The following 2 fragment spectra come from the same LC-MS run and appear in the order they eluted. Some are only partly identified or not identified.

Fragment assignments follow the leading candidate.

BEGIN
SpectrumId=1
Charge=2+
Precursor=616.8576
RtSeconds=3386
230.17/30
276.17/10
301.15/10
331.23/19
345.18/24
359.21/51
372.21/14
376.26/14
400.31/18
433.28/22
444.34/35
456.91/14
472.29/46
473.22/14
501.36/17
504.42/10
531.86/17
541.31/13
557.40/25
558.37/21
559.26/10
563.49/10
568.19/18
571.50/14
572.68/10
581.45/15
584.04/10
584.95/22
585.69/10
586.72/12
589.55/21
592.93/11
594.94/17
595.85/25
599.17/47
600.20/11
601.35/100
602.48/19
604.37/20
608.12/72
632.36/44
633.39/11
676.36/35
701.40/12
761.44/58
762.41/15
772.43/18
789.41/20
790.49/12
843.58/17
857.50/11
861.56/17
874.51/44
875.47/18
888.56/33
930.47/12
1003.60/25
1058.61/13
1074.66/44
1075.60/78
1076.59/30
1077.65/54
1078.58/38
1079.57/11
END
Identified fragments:
| m/z | ion |
|---|---|
| 376.26 | y1 |
| 433.28 | y2 |
| 504.42 | y3 |
| 601.35 | y4 |
| 301.15 | y4^2+ |
| 761.44 | y5 |
| 874.51 | y6 |
| 359.21 | b1 |
| 472.29 | b2 |
| 632.36 | b3 |
| 331.23 | a1 |
| 444.34 | a2 |
| 604.37 | a3 |
| 701.40 | a4 |
| 772.43 | a5 |
| 857.50 | b6 or y6-17 |
| 608.12 | p-18^2+ |
| 473.22 | b2 isotope |
| 602.48 | y4 isotope |
| 633.39 | b3 isotope |
| 762.41 | y5 isotope |
| 875.47 | y6 isotope |
Top hit: [TMT6plex]-EIC[Carbamidomethyl]PAGK[TMT6plex]
Confidence: fairly confident
Modifications: a TMT 6/10/11-plex tag on the N-terminus, carbamidomethylation on C3 and a TMT 6/10/11-plex tag on K7
Molecular formula: C48[13C]8H95N11[15N]2O15S
Theoretical neutral mass: 1231.7000 Da
Precursor error: +0.5 ppm
Explained intensity: 42%
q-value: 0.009

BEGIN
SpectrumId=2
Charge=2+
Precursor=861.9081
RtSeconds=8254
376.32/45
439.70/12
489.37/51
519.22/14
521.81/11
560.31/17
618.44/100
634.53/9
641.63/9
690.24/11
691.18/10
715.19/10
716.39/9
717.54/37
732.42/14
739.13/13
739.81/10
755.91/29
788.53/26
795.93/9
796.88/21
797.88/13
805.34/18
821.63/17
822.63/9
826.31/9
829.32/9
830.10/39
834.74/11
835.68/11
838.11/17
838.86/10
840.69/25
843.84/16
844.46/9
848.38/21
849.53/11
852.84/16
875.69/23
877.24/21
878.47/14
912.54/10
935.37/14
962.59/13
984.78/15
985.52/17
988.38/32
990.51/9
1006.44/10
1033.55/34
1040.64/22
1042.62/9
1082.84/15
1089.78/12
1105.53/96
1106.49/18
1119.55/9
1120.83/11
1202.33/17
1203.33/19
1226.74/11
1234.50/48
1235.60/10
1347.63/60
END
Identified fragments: none made
Top hit: none found

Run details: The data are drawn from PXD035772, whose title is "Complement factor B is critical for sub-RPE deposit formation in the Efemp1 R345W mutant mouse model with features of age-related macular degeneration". Source organism: Mus musculus. Peptides were generated by digestion with trypsin. Fragment spectra were generated by CID and measured on Orbitrap Fusion Lumos. The fragment scans are low resolution (about ±0.5 m/z).